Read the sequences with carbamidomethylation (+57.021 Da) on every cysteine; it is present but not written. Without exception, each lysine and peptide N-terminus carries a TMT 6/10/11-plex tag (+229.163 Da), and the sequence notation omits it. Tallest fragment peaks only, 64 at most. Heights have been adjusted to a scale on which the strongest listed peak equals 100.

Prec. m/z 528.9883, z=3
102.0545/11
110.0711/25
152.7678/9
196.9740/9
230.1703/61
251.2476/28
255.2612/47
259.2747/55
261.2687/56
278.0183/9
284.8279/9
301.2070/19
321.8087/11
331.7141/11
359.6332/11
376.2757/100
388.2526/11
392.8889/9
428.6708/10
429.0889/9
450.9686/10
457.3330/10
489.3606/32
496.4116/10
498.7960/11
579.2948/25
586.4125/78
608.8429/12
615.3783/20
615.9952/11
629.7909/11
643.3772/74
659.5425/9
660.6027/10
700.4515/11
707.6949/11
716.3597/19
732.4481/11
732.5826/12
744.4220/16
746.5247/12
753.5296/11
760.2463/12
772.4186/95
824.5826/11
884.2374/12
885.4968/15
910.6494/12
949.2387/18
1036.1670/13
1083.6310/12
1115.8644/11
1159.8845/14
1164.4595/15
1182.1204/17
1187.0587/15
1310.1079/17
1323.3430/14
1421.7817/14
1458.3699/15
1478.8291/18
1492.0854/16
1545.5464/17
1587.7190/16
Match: WNLELNPLK
Confidence: almost certain
Other contenders: none found
PTMs: only the fixed ones
Elemental formula: C69[13C]8H123N15[15N]2O18
Precursor error: -0.7 ppm
Bond coverage: 6 of 8
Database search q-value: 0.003
Protein: C-1-tetrahydrofolate synthase, cytoplasmic (MGAL_10B025990, A0A8B6GBK5)
Location: 301-309
Species: Mytilus galloprovincialis
Precursor neutral mass: 1583.943 Da
Order not shown by the fragments: W1-L3
Peak annotations: 102.0545 [immonium E], 230.1703 [tag ion], 376.2757 [y1], 388.2526 [a1], 489.3606 [y2], 586.4125 [y3], 615.3783 [a3], 643.3772 [b3], 700.4515 [y4], 744.4220 [a4], 772.4186 [b4], 885.4968 [b5]

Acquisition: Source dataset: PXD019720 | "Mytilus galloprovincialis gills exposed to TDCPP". The sample was obtained from Mytilus galloprovincialis. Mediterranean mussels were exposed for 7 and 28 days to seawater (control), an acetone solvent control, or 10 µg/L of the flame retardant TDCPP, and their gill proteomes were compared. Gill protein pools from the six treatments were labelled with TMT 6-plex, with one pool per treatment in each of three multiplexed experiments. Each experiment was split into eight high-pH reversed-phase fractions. Conditions of this sample: run type: fraction series; material: gills; mixed conditions: control, solvent control (acetone) and TDCPP 10 µg/L at 7 and 28 days; extract: high pH reversed-phase peptide fraction; fraction: fraction 7. The enzyme used for digestion was trypsin. Instrument: LTQ Orbitrap Elite.